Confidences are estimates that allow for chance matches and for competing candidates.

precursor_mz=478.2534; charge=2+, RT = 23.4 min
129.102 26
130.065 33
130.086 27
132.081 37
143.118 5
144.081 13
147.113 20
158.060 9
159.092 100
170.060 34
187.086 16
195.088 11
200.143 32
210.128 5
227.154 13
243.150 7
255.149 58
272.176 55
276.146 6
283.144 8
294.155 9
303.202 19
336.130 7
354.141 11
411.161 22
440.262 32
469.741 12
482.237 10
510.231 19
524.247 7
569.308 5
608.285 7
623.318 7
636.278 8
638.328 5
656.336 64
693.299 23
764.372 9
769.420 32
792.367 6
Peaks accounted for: y1 +K (147.11) | y3 +GV (303.20) | y4 +H (440.26) | y5 +E (569.31) | y6 +S (656.34) | y7 +L (769.42) | y1-H2O (129.10) | y1-NH3 (130.09) | y6-H2O (638.33) | a2 (272.18) | p-NH3²⁺ (469.74) | internal HG (195.09) | internal HGV (294.16) | internal SEH-H2O (336.13) | internal SEH (354.14) | internal SEHG (411.16) | imm. W (159.09)
Sequences that fit:
1. WLSEHGVK (almost certain)
PTMs: none; Precursor mass error: -0.1 ppm; Share of listed intensity explained: 55%; Measured neutral mass: 954.492 Da

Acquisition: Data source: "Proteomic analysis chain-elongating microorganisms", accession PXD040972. Conditions of this sample: organism: Clostridium kluyveri-dominated enrichment culture; material: cell pellet; medium: mineral medium. Cleavage enzyme: trypsin. Recorded with HCD fragmentation (instrument: Q Exactive).